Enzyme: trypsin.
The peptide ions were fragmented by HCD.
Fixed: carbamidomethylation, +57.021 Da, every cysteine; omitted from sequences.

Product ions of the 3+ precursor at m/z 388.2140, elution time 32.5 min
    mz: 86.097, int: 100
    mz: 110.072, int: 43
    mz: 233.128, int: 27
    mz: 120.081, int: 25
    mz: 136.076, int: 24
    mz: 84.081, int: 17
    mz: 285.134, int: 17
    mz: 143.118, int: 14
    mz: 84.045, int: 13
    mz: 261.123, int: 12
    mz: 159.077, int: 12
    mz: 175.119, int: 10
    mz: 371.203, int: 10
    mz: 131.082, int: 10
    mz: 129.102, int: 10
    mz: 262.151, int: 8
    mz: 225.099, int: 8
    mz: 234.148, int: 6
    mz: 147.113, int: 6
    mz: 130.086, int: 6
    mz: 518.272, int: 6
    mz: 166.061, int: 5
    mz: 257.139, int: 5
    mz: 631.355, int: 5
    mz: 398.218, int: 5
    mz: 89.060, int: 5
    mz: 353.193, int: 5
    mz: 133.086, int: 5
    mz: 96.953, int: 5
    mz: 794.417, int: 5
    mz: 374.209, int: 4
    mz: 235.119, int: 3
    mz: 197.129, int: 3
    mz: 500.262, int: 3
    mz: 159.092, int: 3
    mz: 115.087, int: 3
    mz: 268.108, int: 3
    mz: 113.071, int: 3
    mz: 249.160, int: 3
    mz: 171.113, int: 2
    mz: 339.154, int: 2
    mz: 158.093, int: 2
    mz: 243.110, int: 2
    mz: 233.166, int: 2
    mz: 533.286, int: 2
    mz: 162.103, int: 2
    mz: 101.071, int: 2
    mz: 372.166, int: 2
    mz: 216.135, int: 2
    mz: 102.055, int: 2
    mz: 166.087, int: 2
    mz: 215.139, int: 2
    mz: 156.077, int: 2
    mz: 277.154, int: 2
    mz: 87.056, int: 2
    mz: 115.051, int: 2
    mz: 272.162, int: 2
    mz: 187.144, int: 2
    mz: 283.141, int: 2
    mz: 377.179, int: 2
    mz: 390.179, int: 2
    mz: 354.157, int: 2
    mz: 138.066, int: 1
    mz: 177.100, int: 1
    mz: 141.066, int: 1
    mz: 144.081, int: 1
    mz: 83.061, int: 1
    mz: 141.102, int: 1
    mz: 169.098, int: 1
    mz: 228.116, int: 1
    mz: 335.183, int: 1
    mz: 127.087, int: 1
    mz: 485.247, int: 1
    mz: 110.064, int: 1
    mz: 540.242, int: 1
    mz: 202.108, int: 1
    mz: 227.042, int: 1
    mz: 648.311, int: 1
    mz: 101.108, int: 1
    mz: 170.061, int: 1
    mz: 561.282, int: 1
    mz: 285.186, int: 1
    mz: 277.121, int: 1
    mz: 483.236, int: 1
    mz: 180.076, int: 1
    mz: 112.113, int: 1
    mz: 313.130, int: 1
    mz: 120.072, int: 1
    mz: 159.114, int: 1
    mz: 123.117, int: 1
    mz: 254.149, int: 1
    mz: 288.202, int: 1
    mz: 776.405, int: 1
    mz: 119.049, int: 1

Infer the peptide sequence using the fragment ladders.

Taking the precursor at m/z 388.2140 with its charge of 3+, we get a neutral mass of 1161.620 Da.

y series (read from the C-terminus; start 19.018, water plus a proton):
y1 147.113: +128.095 = K
y2 234.148: +87.035 = S
y3 371.203: +137.055 = H
y4 518.272: +147.069 = F
y5 631.355: +113.083 = L/I
y6 794.417: +163.062 = Y
Final y -> MH+: 368.21 = unidentified residues

b ions: N-terminus first, starting mass one proton (1.007):
b2 159.077: +158.070 = possibly A + S, or G + T (order not shown)
b3 272.162: +113.085 = L/I

From b 272.162, y 794.417 and the neutral mass: 97.06 = P

These steps get as far as [gap 158.070]LPYLFHSK, leaving the gaps open. L = Leu or Ile.

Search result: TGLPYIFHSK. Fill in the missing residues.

158.070 = TG (calculated 158.069)
The peptide's calculated mass is 1161.618 Da.

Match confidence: very strong, 99%
Peak labels: 86.097 = imm(L/I), 110.072 = imm(H), 233.128 = int(PY-CO), 120.081 = imm(F), 136.076 = imm(Y), 84.081 = imm(K-NH3), 285.134 = int(FH), 143.118 = int(GL-CO), 261.123 = int(PY), 159.077 = b2, 371.203 = y3, 131.082 = a2, 129.102 = y1-H2O, 225.099 = int(HS), 234.148 = y2, 147.113 = y1, 130.086 = y1-NH3, 518.272 = y4, 257.139 = int(FH-CO), 631.355 = y5, 398.218 = int(IFH), 353.193 = y3-H2O, 794.417 = y6, 374.209 = int(LPY), 500.262 = y4-H2O, 249.160 = int(YI-CO), 171.113 = int(GL), 372.166 = int(FHS), 216.135 = y2-H2O, 277.154 = int(YI), 272.162 = b3, 354.157 = int(FHS-H2O), 177.100 = y3-H2O++, 141.066 = b2-H2O, 101.108 = imm(K), 561.282 = int(YIFH), 254.149 = b3-H2O, 776.405 = y6-H2O